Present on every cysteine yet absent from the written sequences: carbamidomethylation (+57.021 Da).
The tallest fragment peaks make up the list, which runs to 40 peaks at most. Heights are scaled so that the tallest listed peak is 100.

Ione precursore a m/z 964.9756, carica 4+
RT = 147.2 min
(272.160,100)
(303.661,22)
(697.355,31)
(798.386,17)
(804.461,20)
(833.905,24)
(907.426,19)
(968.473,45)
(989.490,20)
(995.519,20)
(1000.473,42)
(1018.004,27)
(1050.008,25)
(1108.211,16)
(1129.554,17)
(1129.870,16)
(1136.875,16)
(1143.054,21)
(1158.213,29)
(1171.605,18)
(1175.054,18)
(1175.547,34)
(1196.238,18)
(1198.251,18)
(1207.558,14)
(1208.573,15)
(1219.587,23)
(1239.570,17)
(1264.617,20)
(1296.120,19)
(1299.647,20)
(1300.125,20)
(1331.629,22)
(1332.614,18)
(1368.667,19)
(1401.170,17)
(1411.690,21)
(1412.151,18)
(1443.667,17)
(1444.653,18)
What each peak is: b(3)+ at 272.160, y(17)-CH4SO++ at 968.473, y(17)++ at 1000.473, y(20)++ 13C at 1175.547, y(11)++ at 697.355, y(31)+++ at 1158.213, y(18)-CH4SO++ at 1018.004, y(18)++ at 1050.008, y(14)++ at 833.905, y(33)+++ at 1219.587, y(23)++ at 1331.629, y(25)-CH4SO++ at 1411.690, y(20)-CH4SO++ at 1143.054, y(8)+ at 989.490, y(22)++ at 1296.120, y(15)++ at 907.426, y(20)++ at 1175.054, y(25)++ at 1443.667, y(21)++ at 1239.570, y(13)++ at 798.386
Candidate peptides:
* TVALSGLDTLSHALESYVSVM[Oxidation]ASDFTRPWSMEAIR (confidence 0.90)
Modifications: oxidation on M21 | Elemental formula: C169H266N44O55S2 | Theoretical neutral mass: 3855.8812 Da | Error: -2.0 ppm | Bonds covered: 15 of 34 | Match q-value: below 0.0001 | Species: Streptococcus mutans | Precursor neutral mass: 3855.873 Da | Order not shown by the fragments: T1-V2, S5-L10, S11-H12, S16-Y17, S19-V20, S23-D24, F25-R27, P28-R35

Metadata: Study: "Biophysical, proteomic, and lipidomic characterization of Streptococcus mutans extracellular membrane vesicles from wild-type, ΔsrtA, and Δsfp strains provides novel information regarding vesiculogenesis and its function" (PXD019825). The sample originates from Streptococcus mutans serotype C. The sample: material: cytoplasmic membrane; medium: Terleckyj defined medium; genotype: wild type. The proteins were cleaved with trypsin. Mass spectrometer: Q Exactive HF.